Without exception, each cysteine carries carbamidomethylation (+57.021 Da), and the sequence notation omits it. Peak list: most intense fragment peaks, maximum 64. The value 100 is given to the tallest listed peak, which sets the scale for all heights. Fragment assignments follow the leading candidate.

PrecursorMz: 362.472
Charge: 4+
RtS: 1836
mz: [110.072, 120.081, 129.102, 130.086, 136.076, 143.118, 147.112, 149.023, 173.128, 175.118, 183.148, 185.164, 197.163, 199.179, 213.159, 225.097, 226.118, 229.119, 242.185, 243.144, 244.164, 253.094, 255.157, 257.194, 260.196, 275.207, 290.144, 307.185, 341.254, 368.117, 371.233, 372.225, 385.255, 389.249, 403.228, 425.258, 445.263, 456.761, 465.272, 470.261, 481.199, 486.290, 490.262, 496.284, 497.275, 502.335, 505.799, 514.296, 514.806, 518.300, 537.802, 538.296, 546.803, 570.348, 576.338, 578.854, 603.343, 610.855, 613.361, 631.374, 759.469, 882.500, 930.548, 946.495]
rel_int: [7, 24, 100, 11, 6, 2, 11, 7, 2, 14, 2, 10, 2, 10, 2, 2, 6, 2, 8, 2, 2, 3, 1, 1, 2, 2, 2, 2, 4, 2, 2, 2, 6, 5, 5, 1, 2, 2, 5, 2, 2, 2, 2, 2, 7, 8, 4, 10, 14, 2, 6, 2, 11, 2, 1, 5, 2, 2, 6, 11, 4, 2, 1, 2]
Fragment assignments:
- 147.11: y1 +K
- 275.21: y2 +K
- 389.25: y3 +N
- 502.34: y4 +L
- 631.37: y5 +E
- 759.47: y6 +K
- 497.28: y8²⁺ +SM(ox)
- 546.80: y9²⁺ +V
- 610.86: y10²⁺ +K
- 445.26: y11³⁺ +L
- 129.10: y1-H2O
- 130.09: y1-NH3
- 257.19: y2-H2O
- 372.23: y3-NH3
- 613.36: y5-H2O
- 307.19: y5-H2O²⁺
- 371.23: y6-H2O²⁺
- 465.27: y8-CH4SO²⁺
- 514.81: y9-CH4SO²⁺
- 537.80: y9-H2O²⁺
- 538.30: y9-NH3²⁺
- 578.85: y10-CH4SO²⁺
- 199.18: a2
- 341.25: internal-LKV
Top hit: ILKVSM(ox)KELNKK
Est. probability: 99%
Explained intensity: 59%
Backbone bonds with an ion: 10 of 11

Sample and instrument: Biological source: Homo sapiens. Enzyme used for proteolysis: trypsin. Peptides were fragmented with HCD.